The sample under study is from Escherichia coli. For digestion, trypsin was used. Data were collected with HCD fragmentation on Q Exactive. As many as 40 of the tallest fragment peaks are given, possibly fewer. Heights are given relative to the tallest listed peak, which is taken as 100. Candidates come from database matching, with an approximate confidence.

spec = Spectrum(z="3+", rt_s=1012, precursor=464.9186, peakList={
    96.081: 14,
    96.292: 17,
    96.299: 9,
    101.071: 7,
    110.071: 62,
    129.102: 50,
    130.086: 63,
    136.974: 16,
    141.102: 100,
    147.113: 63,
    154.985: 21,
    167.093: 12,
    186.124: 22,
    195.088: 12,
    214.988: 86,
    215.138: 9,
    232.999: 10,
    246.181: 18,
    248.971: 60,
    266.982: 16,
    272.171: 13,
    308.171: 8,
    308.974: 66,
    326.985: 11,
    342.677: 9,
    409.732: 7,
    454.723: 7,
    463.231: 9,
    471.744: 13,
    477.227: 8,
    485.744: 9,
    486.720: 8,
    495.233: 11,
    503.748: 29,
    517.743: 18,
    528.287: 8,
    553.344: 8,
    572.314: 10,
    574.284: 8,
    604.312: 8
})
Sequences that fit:
* (cam)-KLEM(ox)HQGHLVK | fair, 65%
* K(cam)LEM(ox)HQGHLVK | speculative, 25%
Protein match: ATP-dependent protease subunit HslV (hslV, P0A7C0)
Protein positions: 64-74
Organism: Escherichia coli
Precursor neutral mass: 1391.734 Da
Identified fragments for the first candidate: imm(Q) (101.071), imm(H) (110.071), y1-H2O (129.102), y1-NH3 (130.086), b2-H2O++ (141.102), y1 (147.113), internal GH-CO (167.093), b1 (186.124), internal GH (195.088), y2 (246.181), internal GHL (308.171), y7++ (409.732), b8++ (517.743), y5 (553.344), y10-CH4SO++ (572.314), b9++ (574.284), y10++ (604.312)